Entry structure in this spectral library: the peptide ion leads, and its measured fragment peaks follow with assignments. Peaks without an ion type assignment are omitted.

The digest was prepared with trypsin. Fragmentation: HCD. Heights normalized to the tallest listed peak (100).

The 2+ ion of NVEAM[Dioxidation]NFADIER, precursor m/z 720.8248
175.119  27% "y1"
186.124  100% "a2"
214.118  35% "b2"
304.161  10% "y2"
343.161  15% "b3"
417.244  28% "y3"
532.273  14% "y4"
603.309  22% "y5"
750.376  12% "y6"
847.392  5% "y7-NH3"
864.420  20% "y7"
1027.449  24% "y8"
1098.488  49% "y9"
1209.527  10% "y10-H2O"
1210.514  7% "y10-NH3"
1227.530  65% "y10"
Confidence in the match: probable

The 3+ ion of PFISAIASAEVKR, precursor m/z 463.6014
120.081  39% "imm. F"
131.082  14% "internal SA-CO"
157.134  13% "internal AI-CO"
159.077  16% "internal SA"
173.128  8% "internal IS-CO"
175.119  55% "y1"
183.113  14% "internal IS-H2O"
185.129  8% "internal AI"
201.123  10% "internal IS"
217.134  91% "a2"
233.165  27% "internal FI-CO"
245.129  68% "b2"
254.150  24% "internal ISA-H2O"
261.160  9% "internal FI"
272.161  23% "internal ISA"
286.188  11% "y2-NH3"
303.213  11% "y2"
358.213  16% "b3"
402.282  33% "y3"
427.235  8% "b4-H2O"
445.246  8% "b4"
488.287  11% "a5"
498.272  21% "b5-H2O"
516.282  30% "b5"
531.325  36% "y4"
602.363  35% "y5"
629.366  10% "b6"
689.395  82% "y6"
742.418  9% "y7-H2O"
760.431  100% "y7"
873.516  19% "y8"
944.552  13% "y9"
1031.585  32% "y10"
Confidence in the match: confident

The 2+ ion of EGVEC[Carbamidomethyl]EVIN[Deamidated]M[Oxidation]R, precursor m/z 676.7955
102.055  18% "a1"
159.076  9% "a2"
169.061  15% "b2-H2O"
175.119  42% "y1"
187.071  37% "b2"
229.118  12% "internal VE"
258.157  74% "y2-CH4SO"
268.129  21% "b3-H2O"
272.070  18% "internal EC[Carbamidomethyl]-H2O"
286.139  10% "b3"
290.080  25% "internal EC[Carbamidomethyl]"
322.154  100% "y2"
373.183  24% "y3-CH4SO"
397.172  17% "b4-H2O"
437.182  48% "y3"
486.269  30% "y4-CH4SO"
550.265  37% "y4"
585.335  20% "y5-CH4SO"
649.334  15% "y5"
714.376  14% "y6-CH4SO"
778.377  14% "y6"
874.409  24% "y7-CH4SO"
938.405  16% "y7"
1003.450  18% "y8-CH4SO"
1067.443  13% "y8"
Confidence in the match: confident

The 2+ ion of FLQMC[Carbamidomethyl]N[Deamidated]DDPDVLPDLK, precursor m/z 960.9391
101.071  24% "imm. Q"
120.081  26% "imm. F"
129.103  8% "y1-H2O"
133.043  6% "imm. C(cam)"
147.113  7% "y1"
213.087  14% "internal DP"
232.111  6% "internal QM-CO"
233.165  41% "a2"
242.150  8% "internal LQ"
260.106  5% "internal QM"
260.197  38% "y2"
261.160  22% "b2"
292.079  4% "internal MC[Carbamidomethyl]"
312.156  6% "internal PDV"
326.171  14% "internal LPD"
375.224  6% "y3"
389.219  40% "b3"
391.091  5% "internal C[Carbamidomethyl]N[Deamidated]D"
420.137  4% "internal QMC[Carbamidomethyl]"
425.240  5% "internal PDVL"
454.267  6% "y4-H2O"
472.277  100% "y4"
506.119  13% "internal C[Carbamidomethyl]N[Deamidated]DD"
585.361  31% "y5"
684.428  9% "y6"
896.509  45% "y8"
1011.538  8% "y9"
1126.571  7% "y10"
1241.593  13% "y11"
1401.623  9% "y12"
1532.656  9% "y13"
Confidence in the match: confident